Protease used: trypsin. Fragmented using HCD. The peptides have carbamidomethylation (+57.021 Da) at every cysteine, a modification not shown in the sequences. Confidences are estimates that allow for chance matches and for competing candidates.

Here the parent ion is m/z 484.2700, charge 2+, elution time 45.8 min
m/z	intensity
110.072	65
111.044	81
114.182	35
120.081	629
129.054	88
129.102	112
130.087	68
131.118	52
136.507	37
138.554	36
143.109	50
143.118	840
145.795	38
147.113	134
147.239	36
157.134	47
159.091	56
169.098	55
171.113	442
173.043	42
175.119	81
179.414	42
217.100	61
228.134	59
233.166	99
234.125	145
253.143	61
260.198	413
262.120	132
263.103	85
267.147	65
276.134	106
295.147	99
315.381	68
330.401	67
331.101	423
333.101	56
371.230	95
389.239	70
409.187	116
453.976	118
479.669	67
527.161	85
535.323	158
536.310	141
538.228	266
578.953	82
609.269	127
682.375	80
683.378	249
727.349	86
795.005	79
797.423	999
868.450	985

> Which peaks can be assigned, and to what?
147.113 -> y(1) +K | 260.198 -> y(2) +I | 389.239 -> y(3) +Q(deam) | 536.310 -> y(4) +F | 683.378 -> y(5) +F | 797.423 -> y(6) +N | 868.450 -> y(7) +A | 171.113 -> b(2) +VA | 129.102 -> y(1)-H2O | 130.087 -> y(1)-NH3 | 371.230 -> y(3)-H2O | 267.147 -> b(3)-H2O | 143.118 -> a(2) | 234.125 -> int. NF-CO | 262.120 -> int. NF | 295.147 -> int. FF | 409.187 -> int. NFF | 538.228 -> int. NFFQ(deam) | 120.081 -> immonium F

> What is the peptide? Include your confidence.
1. VANFFQ(deam)IK, 90%

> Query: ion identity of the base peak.
m/z 797.423 is identified as y(6), representing the last 6 residues (NFFQIK), charge 1+.

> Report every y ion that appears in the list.
y1, y2, y3, y4, y5, y6 and y7.